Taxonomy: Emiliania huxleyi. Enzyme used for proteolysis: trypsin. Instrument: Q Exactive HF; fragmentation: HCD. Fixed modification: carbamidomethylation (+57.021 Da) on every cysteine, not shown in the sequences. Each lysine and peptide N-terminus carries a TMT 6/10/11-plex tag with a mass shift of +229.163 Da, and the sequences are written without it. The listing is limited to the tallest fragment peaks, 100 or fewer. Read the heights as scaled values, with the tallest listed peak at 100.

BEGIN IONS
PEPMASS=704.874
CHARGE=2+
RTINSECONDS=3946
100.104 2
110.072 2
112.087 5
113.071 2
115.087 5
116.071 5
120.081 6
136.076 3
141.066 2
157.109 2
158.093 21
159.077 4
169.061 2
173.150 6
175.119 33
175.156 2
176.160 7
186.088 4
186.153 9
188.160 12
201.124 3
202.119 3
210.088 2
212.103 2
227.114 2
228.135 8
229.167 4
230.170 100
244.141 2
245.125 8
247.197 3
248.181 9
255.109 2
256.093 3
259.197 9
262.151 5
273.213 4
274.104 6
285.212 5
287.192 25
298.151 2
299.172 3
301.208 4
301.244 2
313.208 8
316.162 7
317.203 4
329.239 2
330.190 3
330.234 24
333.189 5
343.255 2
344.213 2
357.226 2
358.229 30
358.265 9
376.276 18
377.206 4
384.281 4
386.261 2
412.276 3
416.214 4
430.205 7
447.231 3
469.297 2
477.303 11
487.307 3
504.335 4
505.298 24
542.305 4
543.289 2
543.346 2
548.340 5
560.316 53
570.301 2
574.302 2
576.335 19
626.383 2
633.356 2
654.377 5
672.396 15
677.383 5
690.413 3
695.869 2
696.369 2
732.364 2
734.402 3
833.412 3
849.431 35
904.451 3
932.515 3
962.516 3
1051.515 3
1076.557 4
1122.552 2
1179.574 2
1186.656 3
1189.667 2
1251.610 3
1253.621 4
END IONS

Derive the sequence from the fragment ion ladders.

Precursor m/z 704.874 at 2+ works out to 1407.733 Da neutral mass.

The y series is read from the C-terminus and starts from water plus a proton (19.018):
y1 175.119: +156.101 = R
y2 262.151: +87.032 = S
y3 333.189: +71.038 = A
y4 447.231: +114.042 = N
y5 560.316: +113.085 = L/I
y7 732.364: +172.048 = a gap that fits D + G (order open)
y8 833.412: +101.048 = T
y9 904.451: +71.039 = A
y10 1051.515: +147.064 = F
y11 1122.552: +71.037 = A
The whole peptide (MH+) lies 286.19 above the last y ion, matching G with the terminal +229.16

Series: b; read from: N-terminus; start: a proton (1.007):
b1 287.192: +286.185 = G with the terminal +229.16
b2 358.229: +71.037 = A
b3 505.298: +147.069 = F
b4 576.335: +71.037 = A
b5 677.383: +101.048 = T
b6 734.402: +57.019 = G
b7 849.431: +115.029 = D
b8 962.516: +113.085 = L/I
b9 1076.557: +114.041 = N
Last b ion to whole peptide (MH+, less water): 314.17 = a stretch that the mass alone does not identify

We match the spectrum to GAFATGDINASR, calculated mass 1407.731 Da. The masses do not tell L from I, so that choice is not read from the ladders.

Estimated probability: 99%
Annotated peaks:
mz,ion
175.119,y(1)
262.151,y(2)
333.189,y(3)
447.231,y(4)
560.316,y(5)
732.364,y(7)
833.412,y(8)
904.451,y(9)
1051.515,y(10)
1122.552,y(11)
287.192,b(1)
358.229,b(2)
505.298,b(3)
576.335,b(4)
677.383,b(5)
734.402,b(6)
849.431,b(7)
962.516,b(8)
1076.557,b(9)
157.109,y(1)-18
158.093,y(1)-17
244.141,y(2)-18
245.125,y(2)-17
316.162,y(3)-17
430.205,y(4)-17
542.305,y(5)-18
543.289,y(5)-17
259.197,a(1)
330.234,a(2)
477.303,a(3)
548.340,a(4)
695.869,precursor-18^2
141.066,internal-TG-18
159.077,internal-TG
186.088,internal-NA
228.135,internal-IN
256.093,internal-TGD-18
274.104,internal-TGD
299.172,internal-INA
112.087,imm R-17
120.081,imm F
230.170,cleaved tag
696.369,precursor-18^2 iso1